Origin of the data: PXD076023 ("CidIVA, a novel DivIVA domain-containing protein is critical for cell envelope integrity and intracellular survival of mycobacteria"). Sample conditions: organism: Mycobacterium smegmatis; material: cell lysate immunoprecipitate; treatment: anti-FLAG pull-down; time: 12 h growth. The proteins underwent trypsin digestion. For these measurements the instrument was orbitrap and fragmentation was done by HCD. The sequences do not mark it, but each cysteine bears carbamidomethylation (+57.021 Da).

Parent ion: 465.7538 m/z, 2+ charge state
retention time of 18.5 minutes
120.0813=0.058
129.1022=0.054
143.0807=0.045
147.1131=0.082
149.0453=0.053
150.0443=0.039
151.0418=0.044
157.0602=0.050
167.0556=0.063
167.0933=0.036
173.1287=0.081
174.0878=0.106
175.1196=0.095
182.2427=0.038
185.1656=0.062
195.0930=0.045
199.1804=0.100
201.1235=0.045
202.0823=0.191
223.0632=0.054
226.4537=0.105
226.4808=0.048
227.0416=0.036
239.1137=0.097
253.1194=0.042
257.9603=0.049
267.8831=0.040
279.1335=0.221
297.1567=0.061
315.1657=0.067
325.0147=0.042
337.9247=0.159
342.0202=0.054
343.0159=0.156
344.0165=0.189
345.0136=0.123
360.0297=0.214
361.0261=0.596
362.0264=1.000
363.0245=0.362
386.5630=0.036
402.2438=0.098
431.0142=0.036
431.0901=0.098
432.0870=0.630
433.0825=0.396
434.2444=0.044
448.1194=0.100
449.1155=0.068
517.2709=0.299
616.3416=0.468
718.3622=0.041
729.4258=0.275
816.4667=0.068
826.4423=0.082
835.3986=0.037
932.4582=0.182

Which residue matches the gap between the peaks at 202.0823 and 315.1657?
For a gap of 113.0834, the match is leucine or isoleucine (L/I), with residue mass 113.0841.

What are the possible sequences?
NSLVDQVR (99%)

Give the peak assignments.
616.3416 y5, 517.2709 y4, 729.4258 y6, 202.0823 b2, 174.0878 a2, 402.2438 y3, 175.1196 y1, 816.4667 y7, 315.1657 b3, 297.1567 b3-H2O

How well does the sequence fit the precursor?
The error is 0.0 ppm, given a calculated m/z of 465.7538.